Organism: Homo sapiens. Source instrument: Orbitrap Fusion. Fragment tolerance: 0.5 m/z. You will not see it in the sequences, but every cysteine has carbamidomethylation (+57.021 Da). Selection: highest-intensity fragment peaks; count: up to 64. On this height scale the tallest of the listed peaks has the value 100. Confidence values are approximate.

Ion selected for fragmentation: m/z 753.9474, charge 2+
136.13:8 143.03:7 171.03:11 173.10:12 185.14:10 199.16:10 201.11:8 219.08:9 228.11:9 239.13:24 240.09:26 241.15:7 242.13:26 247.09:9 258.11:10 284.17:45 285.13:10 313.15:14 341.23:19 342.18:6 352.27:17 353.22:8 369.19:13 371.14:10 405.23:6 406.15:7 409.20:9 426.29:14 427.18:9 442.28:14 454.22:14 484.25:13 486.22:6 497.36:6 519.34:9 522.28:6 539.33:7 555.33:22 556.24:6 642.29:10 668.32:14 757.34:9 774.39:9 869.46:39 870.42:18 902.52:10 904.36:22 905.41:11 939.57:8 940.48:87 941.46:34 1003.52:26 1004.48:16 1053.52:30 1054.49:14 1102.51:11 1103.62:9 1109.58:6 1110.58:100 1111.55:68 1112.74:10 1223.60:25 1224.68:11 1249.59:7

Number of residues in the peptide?
Peptide length = 15 residues.

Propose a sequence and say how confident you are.
LGLLGLANSLAIEGR[Label:13C(6)15N(4)]
P(correct): 0.99

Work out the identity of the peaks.
  143.03 a2
  171.03 b2
  185.14 y1
  242.13 y2
  284.17 b3
  369.19 a4 or y7-18^2+
  371.14 y3
  426.29 a5
  454.22 b5
  484.25 y4
  539.33 a6
  555.33 y5
  556.24 y5 M+1
  668.32 y6
  869.46 y8
  870.42 y8 M+1
  940.48 y9
  941.46 y9 M+1
  1053.52 y10
  1054.49 y10 M+1
  1110.58 y11
  1111.55 y11 M+1
  1223.60 y12
  1224.68 y12 M+1

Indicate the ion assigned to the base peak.
The ion at m/z 1110.58 is y11, corresponding to the last 11 residues (GLANSLAIEGR), charge 1+.

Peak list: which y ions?
y1, y2, y3, y4, y5, y6, y8, y9, y10, y11 and y12.

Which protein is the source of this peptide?
Peroxisomal multifunctional enzyme type 2 (HSD17B4, P51659), residues 169 to 183.

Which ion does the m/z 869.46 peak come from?
m/z 869.46 is y8: the last 8 residues (NSLAIEGR), charge 1+.